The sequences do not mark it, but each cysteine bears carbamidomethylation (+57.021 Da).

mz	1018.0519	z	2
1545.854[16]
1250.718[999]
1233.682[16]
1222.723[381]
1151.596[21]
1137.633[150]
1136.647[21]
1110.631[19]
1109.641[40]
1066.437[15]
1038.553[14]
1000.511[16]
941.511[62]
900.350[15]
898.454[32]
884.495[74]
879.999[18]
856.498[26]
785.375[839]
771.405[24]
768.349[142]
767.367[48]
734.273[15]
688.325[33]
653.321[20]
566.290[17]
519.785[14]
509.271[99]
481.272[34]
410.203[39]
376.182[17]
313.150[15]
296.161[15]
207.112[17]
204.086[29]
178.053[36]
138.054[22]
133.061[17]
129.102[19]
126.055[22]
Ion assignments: 1250.718 b12+, 785.375 y8+, 1222.723 a12+, 1137.633 b11+, 768.349 y8-NH3+, 509.271 int PPTNV, 884.495 b8+, 941.511 b9+, 767.367 y8-H2O+, 1109.641 a11+, 410.203 int PPTN, 688.325 y7+, 898.454 y9+, 856.498 a8+, 771.405 b7+, 1151.596 y12+, 1110.631 a11+ isotope, 879.999 b17++, 133.061 y1+, 376.182 y4+, 566.290 int PPTNVG, 1545.854 b15+, 1233.682 b12-NH3+, 296.161 int PPT, 313.150 int PTN, 1038.553 b10+, 519.785 b10++
First choice: LVRSSNNLGPVLPPTNVGSN, probability 0.99
Modifications: none | Chemical formula: C87H147N27O29 | Precursor error: +1.7 ppm | Bonds covered: 11 of 19 | From protein: Islet amyloid polypeptide (Iapp, P12968) | Residues: 53-72 | Species: Mus musculus | Neutral mass: 2034.089 Da | Residues whose order the peaks leave open: L1-N7, P14-T15, G18-S19

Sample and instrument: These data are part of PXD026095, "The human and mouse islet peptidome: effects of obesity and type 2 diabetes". Organisms in this study: Homo sapiens and Mus musculus. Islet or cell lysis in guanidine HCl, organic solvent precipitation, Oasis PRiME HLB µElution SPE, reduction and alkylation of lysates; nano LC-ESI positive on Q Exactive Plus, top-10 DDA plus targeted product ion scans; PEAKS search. Sample preparation did not include digestion with a protease.